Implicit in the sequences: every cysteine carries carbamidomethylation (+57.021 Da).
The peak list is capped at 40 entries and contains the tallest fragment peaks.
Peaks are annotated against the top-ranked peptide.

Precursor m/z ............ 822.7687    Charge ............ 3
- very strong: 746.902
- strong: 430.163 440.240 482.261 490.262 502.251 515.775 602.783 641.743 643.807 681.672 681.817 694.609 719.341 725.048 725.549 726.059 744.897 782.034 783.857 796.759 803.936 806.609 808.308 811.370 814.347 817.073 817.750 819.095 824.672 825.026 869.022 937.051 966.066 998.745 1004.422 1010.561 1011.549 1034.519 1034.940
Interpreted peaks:
ion	m/z
y4	502.251
y11++	681.817
b12++	746.902
p-NH3+++	817.073
Proposed peptides:
1. ICKPLHELIM(+15.99)QLLEETPEEK (0.50)
2. anything else (0.50)
Neutral mass: 2465.284 Da

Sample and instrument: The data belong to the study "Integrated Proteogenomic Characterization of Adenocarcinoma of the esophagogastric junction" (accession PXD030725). The sample was sourced from Homo sapiens. The sample: material: esophagogastric junction tissue. Digestion: trypsin. The instrument in this experiment was autoflex.